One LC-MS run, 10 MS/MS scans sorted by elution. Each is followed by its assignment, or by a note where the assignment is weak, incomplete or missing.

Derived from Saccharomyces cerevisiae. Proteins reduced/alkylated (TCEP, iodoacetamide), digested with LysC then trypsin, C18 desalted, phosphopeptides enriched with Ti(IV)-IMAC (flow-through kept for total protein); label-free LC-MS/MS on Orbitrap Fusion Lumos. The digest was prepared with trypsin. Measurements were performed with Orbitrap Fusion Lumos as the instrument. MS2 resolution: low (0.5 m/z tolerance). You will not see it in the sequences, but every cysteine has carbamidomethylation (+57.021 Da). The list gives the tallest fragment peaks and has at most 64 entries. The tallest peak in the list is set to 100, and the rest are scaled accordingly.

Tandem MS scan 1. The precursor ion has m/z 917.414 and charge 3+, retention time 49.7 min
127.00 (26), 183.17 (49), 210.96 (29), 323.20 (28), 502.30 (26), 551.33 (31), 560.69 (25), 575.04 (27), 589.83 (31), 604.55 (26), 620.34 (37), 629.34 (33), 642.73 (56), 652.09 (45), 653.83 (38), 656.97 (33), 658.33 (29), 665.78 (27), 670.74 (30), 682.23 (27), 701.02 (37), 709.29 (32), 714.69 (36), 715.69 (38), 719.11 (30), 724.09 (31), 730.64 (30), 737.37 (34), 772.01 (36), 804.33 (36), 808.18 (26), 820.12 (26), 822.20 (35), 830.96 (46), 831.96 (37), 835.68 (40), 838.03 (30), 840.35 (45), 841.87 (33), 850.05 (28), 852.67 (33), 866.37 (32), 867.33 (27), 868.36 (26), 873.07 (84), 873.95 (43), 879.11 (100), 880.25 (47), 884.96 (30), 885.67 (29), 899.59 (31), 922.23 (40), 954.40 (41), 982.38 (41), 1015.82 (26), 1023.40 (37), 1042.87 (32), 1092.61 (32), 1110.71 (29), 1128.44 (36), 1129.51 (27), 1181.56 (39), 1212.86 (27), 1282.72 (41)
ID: LPSSSPHSQAPSGHTASS[Phospho]STNTSSTTR
Estimated probability: 40%
Alternatives: LPSSS[Phospho]PHSQAPSGHTASSSTNTSSTTR [15%]; LPSSSPHSQAPSGHTAS[Phospho]SSTNTSSTTR [15%]; LPSSSPHSQAPSGHTASSS[Phospho]TNTSSTTR [5%]
Annotated peaks for the first candidate: 183.17 a2 | 210.96 b2 | 551.33 y5 | 652.09 y6 | 730.64 b23-H3PO4³⁺ | 772.01 b16²⁺ | 850.05 b18-H3PO4²⁺ | 884.96 parent-H3PO4³⁺ | 954.40 y9 | 1023.40 y20²⁺ or y10-H3PO4 | 1181.56 y12-H3PO4

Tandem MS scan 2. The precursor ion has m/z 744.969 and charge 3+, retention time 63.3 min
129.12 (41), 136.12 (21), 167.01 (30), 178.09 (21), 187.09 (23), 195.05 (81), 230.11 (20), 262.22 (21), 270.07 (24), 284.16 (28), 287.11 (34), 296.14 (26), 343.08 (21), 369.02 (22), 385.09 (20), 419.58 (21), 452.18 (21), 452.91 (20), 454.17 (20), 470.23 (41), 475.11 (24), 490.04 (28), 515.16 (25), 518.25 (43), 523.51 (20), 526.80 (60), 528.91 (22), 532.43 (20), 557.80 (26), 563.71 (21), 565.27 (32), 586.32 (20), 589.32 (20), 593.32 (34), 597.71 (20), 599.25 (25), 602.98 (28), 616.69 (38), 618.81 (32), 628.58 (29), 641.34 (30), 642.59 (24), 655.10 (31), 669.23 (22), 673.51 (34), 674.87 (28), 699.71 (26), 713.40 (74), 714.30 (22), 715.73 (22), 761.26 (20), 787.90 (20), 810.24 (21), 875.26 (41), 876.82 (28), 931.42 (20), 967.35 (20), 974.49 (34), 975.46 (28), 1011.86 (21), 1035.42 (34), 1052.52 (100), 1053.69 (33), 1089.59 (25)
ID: GHTSS[Phospho]ISSYT[Phospho]PNQNEHASR
Estimated probability: 25%
Alternatives: GHTSS[Phospho]IS[Phospho]SYTPNQNEHASR [10%]; GHTS[Phospho]SISSYT[Phospho]PNQNEHASR [10%]; GHTSS[Phospho]ISS[Phospho]YTPNQNEHASR [10%]
Annotated peaks for the first candidate: 136.12 immonium Y | 167.01 a2 | 195.05 b2 | 262.22 y2 | 296.14 b3 | 470.23 y4 | 526.80 y9²⁺ | 565.27 b6-H3PO4 | 599.25 y5 | 713.40 y6 | 714.30 y6 M+1 | 761.26 b13²⁺ | 1052.52 y9 | 1053.69 y9 M+1

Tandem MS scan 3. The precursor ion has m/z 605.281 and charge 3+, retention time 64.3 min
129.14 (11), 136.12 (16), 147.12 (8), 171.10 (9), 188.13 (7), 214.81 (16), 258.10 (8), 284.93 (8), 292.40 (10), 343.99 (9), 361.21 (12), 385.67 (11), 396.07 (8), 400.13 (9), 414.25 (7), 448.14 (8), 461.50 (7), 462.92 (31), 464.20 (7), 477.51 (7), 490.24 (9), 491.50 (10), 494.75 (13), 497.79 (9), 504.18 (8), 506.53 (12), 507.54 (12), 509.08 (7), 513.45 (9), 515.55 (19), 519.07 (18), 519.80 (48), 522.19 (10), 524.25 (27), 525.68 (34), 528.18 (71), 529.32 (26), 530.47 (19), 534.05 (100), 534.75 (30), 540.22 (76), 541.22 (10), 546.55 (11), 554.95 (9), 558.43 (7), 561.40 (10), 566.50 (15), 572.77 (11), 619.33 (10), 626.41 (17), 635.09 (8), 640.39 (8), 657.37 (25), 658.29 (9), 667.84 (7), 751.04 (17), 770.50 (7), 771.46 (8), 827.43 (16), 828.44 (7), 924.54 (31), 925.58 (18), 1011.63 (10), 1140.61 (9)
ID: NTS[Phospho]YQESPGLQERPK
Estimated probability: 60%
Alternatives: NT[Phospho]SYQESPGLQERPK [35%]
Annotated peaks for the first candidate: 129.14 y1-H2O | 136.12 immonium Y | 147.12 y1 | 188.13 a2 | 284.93 b3-H3PO4 | 400.13 y3 | 414.25 y7²⁺ | 448.14 b4-H3PO4 | 462.92 y8²⁺ | 506.53 y9²⁺ | 528.18 b4-H2O | 534.05 y13³⁺ | 534.75 y14-H3PO4³⁺ | 572.77 parent-H3PO4³⁺ | 635.09 y11²⁺ | 640.39 y5-NH3 | 657.37 y5 | 658.29 y5 M+1 | 751.04 y13-H3PO4²⁺ | 770.50 y6 | 827.43 y7 | 828.44 y7 M+1 | 924.54 y8 | 925.58 y8 M+1 | 1011.63 y9 | 1140.61 y10

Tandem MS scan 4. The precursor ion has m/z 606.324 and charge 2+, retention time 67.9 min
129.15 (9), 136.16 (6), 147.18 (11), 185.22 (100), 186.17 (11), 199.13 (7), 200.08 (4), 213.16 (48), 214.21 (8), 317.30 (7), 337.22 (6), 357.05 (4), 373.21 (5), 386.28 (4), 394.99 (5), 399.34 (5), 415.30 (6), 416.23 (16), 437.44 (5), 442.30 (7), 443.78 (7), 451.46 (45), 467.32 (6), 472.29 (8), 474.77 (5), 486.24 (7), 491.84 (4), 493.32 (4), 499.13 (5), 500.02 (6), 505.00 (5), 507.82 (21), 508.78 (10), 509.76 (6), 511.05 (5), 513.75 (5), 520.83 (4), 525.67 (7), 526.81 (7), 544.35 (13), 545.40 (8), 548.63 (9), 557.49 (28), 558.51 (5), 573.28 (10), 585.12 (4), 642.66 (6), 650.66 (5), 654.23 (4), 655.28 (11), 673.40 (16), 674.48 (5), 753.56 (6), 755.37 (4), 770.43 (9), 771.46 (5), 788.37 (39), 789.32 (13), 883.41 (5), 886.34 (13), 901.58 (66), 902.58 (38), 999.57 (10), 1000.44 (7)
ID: VIIDEKVST[Phospho]K
Estimated probability: 85%
Alternatives: VIIDEKVS[Phospho]TK [15%]
PTMs: phosphorylation on T9 | Calculated monoisotopic mass: 1210.6210 Da
Annotated peaks for the first candidate: 129.15 y1-H2O | 147.18 y1 | 185.22 a2 | 213.16 b2 | 317.30 y3-H3PO4 | 386.28 y6²⁺ | 415.30 y3 | 416.23 y4-H3PO4 | 443.78 y7²⁺ | 451.46 y8-H3PO4²⁺ | 507.82 y9-H3PO4²⁺ | 544.35 y5-H3PO4 | 557.49 parent-H3PO4²⁺ | 673.40 y6-H3PO4 | 674.48 y6-H3PO4 M+1 | 788.37 y7-H3PO4 | 789.32 y7-H3PO4 M+1 | 886.34 y7 | 901.58 y8-H3PO4 | 902.58 y8-H3PO4 M+1 | 999.57 y8 | 1000.44 y8 M+1

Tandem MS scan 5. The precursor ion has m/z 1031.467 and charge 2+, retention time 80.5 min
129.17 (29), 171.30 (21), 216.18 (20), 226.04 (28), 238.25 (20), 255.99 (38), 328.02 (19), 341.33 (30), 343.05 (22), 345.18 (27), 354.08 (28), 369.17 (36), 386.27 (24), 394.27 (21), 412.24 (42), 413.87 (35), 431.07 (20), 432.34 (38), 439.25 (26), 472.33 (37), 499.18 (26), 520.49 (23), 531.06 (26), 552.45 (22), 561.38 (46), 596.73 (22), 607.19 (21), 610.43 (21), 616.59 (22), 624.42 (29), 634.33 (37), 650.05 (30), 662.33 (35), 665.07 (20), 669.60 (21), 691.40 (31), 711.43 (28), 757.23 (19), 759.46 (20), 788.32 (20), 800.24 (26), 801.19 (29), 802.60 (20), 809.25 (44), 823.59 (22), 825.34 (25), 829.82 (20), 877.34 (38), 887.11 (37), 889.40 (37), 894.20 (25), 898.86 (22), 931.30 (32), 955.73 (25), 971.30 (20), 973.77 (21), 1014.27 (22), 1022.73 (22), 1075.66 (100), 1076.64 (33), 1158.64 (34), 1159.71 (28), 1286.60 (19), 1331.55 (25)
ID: TPGSSTFQT[Phospho]PTTNTPTTSR
Estimated probability: 85%
PTMs: phosphorylation on T9 | Calculated monoisotopic mass: 2060.9052 Da
Annotated peaks: 238.25 b3-H2O | 255.99 b3 | 343.05 b4 | 345.18 y3-H2O | 412.24 b5-H2O | 531.06 b6 | 561.38 y5 | 662.33 y6 | 788.32 b8-H2O | 877.34 y8 | 889.40 b9-H3PO4 | 1022.73 parent-H2O²⁺ | 1075.66 y10 | 1076.64 y10 M+1 | 1158.64 y11-H3PO4 | 1159.71 y11-H3PO4 M+1 | 1286.60 b12 or y12-H3PO4

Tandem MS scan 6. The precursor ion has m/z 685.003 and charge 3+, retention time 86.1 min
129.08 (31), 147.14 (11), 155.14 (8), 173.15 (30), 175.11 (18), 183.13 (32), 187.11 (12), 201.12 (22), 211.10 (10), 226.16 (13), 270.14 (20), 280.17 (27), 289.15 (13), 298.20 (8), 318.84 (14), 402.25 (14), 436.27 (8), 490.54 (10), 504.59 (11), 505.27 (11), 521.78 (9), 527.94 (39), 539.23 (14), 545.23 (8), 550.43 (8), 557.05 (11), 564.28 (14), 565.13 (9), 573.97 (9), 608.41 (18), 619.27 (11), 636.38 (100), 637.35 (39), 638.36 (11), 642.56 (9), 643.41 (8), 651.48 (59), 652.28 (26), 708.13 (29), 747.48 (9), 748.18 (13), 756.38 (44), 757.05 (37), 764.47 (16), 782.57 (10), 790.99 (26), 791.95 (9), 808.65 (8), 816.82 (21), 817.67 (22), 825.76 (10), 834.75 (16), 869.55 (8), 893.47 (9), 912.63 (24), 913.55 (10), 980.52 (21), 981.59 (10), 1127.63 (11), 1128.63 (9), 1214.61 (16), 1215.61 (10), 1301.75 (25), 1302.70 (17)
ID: LSSSS[Phospho]PLSSFSEKPHLNR
Estimated probability: 90%
PTMs: phosphorylation on S5 | Calculated monoisotopic mass: 2051.9677 Da
Annotated peaks: 173.15 a2 | 175.11 y1 | 183.13 b2-H2O | 201.12 b2 | 270.14 b3-H2O or y4²⁺ | 289.15 y2 | 318.84 y5²⁺ | 402.25 y3 | 527.94 y14-H3PO4³⁺ or b10-H2O²⁺ | 539.23 y4 | 564.28 y9²⁺ | 636.38 y5 | 637.35 y5 M+1 | 651.48 y11²⁺ | 708.13 y12²⁺ | 747.48 y13-H2O²⁺ or y6-NH3 | 756.38 y13²⁺ | 764.47 y6 | 790.99 y14-H3PO4²⁺ | 893.47 y7 | 980.52 y8 | 981.59 y8 M+1 | 1127.63 y9 | 1128.63 y9 M+1 | 1214.61 y10 | 1215.61 y10 M+1 | 1301.75 y11 | 1302.70 y11 M+1

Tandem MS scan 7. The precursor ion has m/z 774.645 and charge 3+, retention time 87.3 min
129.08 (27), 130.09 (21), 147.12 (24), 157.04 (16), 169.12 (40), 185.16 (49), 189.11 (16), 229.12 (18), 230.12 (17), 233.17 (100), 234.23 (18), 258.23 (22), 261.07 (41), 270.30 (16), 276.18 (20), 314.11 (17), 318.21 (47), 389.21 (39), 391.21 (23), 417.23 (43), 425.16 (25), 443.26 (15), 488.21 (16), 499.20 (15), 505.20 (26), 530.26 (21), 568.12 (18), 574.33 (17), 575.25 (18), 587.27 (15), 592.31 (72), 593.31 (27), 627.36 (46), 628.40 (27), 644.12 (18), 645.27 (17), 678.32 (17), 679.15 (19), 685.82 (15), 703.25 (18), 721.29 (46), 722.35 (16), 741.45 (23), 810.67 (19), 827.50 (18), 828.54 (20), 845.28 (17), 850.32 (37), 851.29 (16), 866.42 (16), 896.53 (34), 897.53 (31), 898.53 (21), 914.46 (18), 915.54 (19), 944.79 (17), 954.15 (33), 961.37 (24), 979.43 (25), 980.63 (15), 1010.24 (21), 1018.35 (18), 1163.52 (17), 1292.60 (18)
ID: M[Oxidation]IGVLNNSSES[Phospho]DEEESNDEK
Estimated probability: 70%
Alternatives: M[Oxidation]IGVLNNSS[Phospho]ESDEEESNDEK [20%]; M[Oxidation]IGVLNNS[Phospho]SESDEEESNDEK [10%]
Annotated peaks for the first candidate: 129.08 y1-H2O | 147.12 y1 | 233.17 a2 | 261.07 b2 | 276.18 y2 | 318.21 b3 | 389.21 a4 | 391.21 y3 | 417.23 b4 | 488.21 y4-NH3 | 505.20 y4 | 530.26 b5 | 575.25 y5-NH3 | 592.31 y5 | 593.31 y5 M+1 | 627.36 b6-NH3 | 703.25 y6-H2O | 721.29 y6 | 722.35 y6 M+1 | 827.50 b8-H2O | 850.32 y7 | 851.29 y7 M+1 | 896.53 y15²⁺ | 914.46 b9-H2O | 954.15 y17-H3PO4²⁺ | 961.37 y8-H2O | 979.43 y8 | 980.63 y8 M+1

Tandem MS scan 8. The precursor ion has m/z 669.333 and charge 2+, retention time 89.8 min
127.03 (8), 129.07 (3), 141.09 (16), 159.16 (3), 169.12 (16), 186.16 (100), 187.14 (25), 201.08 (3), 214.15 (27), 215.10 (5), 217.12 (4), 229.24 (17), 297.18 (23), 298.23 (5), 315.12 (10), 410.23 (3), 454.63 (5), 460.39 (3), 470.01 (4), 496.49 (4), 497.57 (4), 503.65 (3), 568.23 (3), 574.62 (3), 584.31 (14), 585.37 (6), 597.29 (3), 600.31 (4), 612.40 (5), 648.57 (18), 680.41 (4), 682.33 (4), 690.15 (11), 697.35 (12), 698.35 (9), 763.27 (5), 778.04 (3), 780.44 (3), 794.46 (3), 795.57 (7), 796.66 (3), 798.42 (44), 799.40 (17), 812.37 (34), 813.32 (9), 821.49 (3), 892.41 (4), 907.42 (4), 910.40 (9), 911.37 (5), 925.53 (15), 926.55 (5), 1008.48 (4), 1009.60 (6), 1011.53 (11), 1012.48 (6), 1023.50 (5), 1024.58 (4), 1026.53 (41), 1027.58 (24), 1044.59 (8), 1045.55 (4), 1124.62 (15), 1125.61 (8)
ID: NVTINTRET[Phospho]PL
Estimated probability: 95%
PTMs: phosphorylation on T9 | Calculated monoisotopic mass: 1336.6388 Da
Annotated peaks: 186.16 a2 | 214.15 b2 | 229.24 y2 | 297.18 b3-H2O | 315.12 b3 | 597.29 y5-H3PO4 | 612.40 y10²⁺ | 812.37 y7-H3PO4 | 813.32 y7-H3PO4 M+1 | 892.41 y7-H2O | 910.40 y7 | 925.53 y8-H3PO4 | 926.55 y8-H3PO4 M+1 | 1011.53 b9-H3PO4 | 1012.48 b9-H3PO4 M+1 | 1023.50 y8 | 1026.53 y9-H3PO4 | 1027.58 y9-H3PO4 M+1 | 1124.62 y9

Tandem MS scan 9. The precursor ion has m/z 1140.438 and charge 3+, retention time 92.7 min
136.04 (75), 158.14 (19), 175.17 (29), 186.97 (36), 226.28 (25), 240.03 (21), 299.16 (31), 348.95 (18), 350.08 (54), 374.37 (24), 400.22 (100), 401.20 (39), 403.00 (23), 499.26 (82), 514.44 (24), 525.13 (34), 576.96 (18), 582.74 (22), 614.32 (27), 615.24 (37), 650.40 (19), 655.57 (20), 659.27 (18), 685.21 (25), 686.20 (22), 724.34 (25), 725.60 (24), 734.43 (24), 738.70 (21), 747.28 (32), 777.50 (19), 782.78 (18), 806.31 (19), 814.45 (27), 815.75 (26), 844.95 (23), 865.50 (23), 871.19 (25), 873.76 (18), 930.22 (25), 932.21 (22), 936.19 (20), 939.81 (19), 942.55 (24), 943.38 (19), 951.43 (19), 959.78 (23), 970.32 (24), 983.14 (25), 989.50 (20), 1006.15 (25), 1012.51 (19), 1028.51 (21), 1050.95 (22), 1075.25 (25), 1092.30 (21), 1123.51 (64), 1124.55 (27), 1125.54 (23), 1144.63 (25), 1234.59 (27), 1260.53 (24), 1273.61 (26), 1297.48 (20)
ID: GEYYNQDNNDGLEEDES[Phospho]ES[Phospho]EQEADVPKR
Estimated probability: 50%
Alternatives: GEYY[Phospho]NQDNNDGLEEDESES[Phospho]EQEADVPKR [20%]; GEYY[Phospho]NQDNNDGLEEDES[Phospho]ESEQEADVPKR [15%]
Annotated peaks for the first candidate: 136.04 immonium Y | 175.17 y1 | 186.97 b2 | 350.08 b3 | 400.22 y3 | 499.26 y4 | 614.32 y5 | 685.21 y6 | 814.45 y7 | 942.55 y8 | 1075.25 y17²⁺

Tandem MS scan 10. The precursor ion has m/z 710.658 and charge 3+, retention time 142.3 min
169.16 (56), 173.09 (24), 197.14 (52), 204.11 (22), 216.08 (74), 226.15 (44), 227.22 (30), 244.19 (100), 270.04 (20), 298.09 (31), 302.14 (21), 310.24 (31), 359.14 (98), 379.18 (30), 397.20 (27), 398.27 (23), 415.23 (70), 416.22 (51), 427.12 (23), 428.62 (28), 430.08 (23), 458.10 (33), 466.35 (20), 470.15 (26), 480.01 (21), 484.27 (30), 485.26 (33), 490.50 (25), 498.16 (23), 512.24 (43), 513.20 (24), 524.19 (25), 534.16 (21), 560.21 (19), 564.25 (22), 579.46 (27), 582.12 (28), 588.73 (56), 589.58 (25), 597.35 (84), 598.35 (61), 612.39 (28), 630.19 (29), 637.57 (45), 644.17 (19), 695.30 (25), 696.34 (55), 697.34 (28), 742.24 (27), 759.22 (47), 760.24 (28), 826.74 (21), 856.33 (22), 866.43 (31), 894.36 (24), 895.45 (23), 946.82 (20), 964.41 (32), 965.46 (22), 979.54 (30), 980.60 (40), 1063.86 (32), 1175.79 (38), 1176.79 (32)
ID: NEDVTAEPVLS[Phospho]TVLS[Phospho]PNGK
Estimated probability: 90%
Alternatives: NEDVTAEPVLST[Phospho]VLS[Phospho]PNGK [10%]
PTMs: phosphorylation on S11 and phosphorylation on S15 | Calculated monoisotopic mass: 2128.9331 Da
Annotated peaks for the first candidate: 204.11 y2 | 216.08 a2 | 244.19 b2 | 359.14 b3 | 397.20 y4-H2O | 415.23 y4 | 458.10 b4 | 484.27 y5-H3PO4 | 564.25 y5-H2O | 579.46 y10-H2O²⁺ | 582.12 y5 | 588.73 y10²⁺ or y11-H3PO4²⁺ | 597.35 y6-H3PO4 | 612.39 b6-H2O | 630.19 b6 | 637.57 y12-H3PO4²⁺ or y11²⁺ | 695.30 y6 | 696.34 y7-H3PO4 | 697.34 y7-H3PO4 M+1 | 759.22 b7 | 760.24 b7 M+1 | 856.33 b8